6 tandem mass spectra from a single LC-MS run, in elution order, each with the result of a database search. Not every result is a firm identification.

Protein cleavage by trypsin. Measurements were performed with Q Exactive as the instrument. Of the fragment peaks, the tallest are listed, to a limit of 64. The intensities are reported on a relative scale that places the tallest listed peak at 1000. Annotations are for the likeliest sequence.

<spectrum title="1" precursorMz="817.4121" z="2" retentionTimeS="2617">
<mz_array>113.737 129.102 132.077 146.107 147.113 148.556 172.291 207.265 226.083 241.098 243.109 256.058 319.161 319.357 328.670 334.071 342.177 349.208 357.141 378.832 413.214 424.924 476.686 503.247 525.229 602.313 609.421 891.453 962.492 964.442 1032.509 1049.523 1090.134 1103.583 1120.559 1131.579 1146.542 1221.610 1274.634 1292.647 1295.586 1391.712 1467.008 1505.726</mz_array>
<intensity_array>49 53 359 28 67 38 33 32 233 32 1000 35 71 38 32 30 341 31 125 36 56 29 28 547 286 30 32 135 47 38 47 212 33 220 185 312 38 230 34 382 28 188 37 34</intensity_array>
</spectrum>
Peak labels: none
Likeliest peptide: unidentified

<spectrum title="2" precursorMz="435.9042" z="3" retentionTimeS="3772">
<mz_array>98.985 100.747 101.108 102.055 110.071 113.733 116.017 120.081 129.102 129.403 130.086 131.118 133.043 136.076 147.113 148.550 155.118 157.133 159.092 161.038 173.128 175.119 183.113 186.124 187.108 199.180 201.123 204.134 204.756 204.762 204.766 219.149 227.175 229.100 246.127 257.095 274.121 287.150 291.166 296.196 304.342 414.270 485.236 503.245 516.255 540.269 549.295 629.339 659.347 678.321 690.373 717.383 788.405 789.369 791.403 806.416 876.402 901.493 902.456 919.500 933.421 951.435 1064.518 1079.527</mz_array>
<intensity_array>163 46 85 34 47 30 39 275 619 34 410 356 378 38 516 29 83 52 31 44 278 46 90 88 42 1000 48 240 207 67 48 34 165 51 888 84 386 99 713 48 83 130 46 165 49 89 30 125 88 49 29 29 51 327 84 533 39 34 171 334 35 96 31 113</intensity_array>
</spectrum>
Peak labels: 147.113 [y1] | 204.134 [y2] | 291.166 [y3] | 503.245 [y5] | 659.347 [y6] | 806.416 [y7] | 919.500 [y8] | 1079.527 [y9] | 540.269 [y9++] | 227.175 [b2] | 129.102 [y1-H2O] | 130.086 [y1-NH3] | 186.124 [y2-H2O] | 187.108 [y2-NH3] | 485.236 [y5-H2O] | 788.405 [y7-H2O] | 901.493 [y8-H2O] | 199.180 [a2] | 246.127 [int(LC(cam)-CO)] | 274.121 [int(LC(cam))] | 516.255 [int(FRPD)] | 101.108 [immonium K] | 120.081 [immonium F] | 133.043 [immonium C(cam)]
Likeliest peptide: ILC(cam)LFRPDSGK
Match confidence: 99%
Modifications: carbamidomethylation on C3 | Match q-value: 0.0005

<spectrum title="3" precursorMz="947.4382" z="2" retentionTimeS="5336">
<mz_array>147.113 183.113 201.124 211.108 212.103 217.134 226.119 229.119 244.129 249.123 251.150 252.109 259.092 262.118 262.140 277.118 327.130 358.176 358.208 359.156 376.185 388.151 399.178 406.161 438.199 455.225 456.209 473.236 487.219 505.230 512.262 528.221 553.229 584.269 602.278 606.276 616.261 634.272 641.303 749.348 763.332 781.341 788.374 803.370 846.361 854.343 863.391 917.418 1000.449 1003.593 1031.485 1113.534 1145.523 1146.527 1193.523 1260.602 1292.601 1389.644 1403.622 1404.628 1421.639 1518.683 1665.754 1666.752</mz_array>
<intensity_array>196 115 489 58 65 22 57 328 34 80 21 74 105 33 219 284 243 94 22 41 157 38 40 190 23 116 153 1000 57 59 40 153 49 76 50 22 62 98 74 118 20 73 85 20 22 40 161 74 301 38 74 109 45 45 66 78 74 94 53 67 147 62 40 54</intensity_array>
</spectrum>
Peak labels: none
Likeliest peptide: unassigned

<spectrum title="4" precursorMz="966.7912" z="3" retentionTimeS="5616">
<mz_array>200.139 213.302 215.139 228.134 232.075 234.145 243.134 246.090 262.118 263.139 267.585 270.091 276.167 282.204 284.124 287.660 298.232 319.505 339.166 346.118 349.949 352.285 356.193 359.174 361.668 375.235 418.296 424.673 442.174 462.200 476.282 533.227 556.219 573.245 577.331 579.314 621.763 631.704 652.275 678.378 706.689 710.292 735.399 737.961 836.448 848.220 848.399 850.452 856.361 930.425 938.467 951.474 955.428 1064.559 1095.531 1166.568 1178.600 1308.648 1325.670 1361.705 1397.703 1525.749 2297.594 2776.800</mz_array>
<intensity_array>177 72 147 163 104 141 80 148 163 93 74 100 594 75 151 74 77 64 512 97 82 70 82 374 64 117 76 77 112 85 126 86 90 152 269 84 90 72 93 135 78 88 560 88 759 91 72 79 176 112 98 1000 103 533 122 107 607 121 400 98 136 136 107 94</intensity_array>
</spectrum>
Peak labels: 276.167 [y2] | 375.235 [y3] | 476.282 [y4] | 577.331 [y5] | 678.378 [y6] | 735.399 [y7] | 836.448 [y8] | 951.474 [y9] | 1064.559 [y10] | 1178.600 [y11] | 1325.670 [y12] | 1525.749 [y14] | 848.399 [y24+++] | 228.134 [b2] | 356.193 [b3] | 573.245 [b5] | 856.361 [b8] | 955.428 [b9] | 1308.648 [y12-NH3] | 339.166 [b3-NH3] | 442.174 [b4-NH3] | 556.219 [b5-NH3] | 710.292 [b7-NH3] | 200.139 [a2] | 215.139 [int(TL)] | 232.075 [int(QC)] | 243.134 [int(LE)] | 262.118 [int(FN)] | 284.124 [int(PGE)] | 346.118 [int(QCN)] | 462.200 [int(EAFN)]
Likeliest peptide: QVQCNPGEVCTTLEAFNLDTGTTTVTR
Match confidence: 99%
Modifications: none | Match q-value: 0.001

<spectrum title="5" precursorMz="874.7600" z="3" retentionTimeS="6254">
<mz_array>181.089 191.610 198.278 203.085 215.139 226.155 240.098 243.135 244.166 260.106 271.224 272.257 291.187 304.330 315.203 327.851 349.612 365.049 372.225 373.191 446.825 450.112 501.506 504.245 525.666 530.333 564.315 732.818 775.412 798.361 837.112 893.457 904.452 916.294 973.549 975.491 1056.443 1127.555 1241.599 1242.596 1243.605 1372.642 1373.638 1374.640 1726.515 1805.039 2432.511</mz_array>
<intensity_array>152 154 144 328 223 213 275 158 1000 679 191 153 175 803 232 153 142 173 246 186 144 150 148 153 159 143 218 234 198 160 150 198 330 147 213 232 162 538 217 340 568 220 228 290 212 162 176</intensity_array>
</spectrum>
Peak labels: 244.166 [y2] | 315.203 [y3] | 372.225 [y4] | 775.412 [y7] | 904.452 [y8] | 975.491 [y9] | 243.135 [b2] | 226.155 [y2-H2O] | 215.139 [a2] | 373.191 [int(FGAP)] | 504.245 [int(EFLN)]
Likeliest peptide: ELAAQMAAEFLNEDLAEQQFGAPK picked at isotope +1
Match confidence: 90%
Modifications: none | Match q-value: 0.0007

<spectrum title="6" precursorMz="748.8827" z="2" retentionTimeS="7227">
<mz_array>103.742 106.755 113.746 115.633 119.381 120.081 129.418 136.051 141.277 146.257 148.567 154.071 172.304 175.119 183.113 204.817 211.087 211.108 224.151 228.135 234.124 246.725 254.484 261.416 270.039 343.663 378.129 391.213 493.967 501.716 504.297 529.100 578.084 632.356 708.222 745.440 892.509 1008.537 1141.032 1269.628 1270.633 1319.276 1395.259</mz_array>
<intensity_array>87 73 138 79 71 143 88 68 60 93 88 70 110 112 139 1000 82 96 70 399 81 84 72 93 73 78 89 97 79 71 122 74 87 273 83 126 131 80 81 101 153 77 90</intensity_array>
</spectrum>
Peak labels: 175.119 [y1] | 391.213 [y3] | 504.297 [y4] | 632.356 [y5] | 745.440 [y6] | 892.509 [y7] | 1269.628 [y10] | 228.135 [b2] | 211.108 [b2-NH3] | 378.129 [int(FDD)] | 120.081 [immonium F] | 1270.633 [y10 M+1]
Likeliest peptide: LNFDDFLQIICR
Match confidence: 99%
Modifications: none | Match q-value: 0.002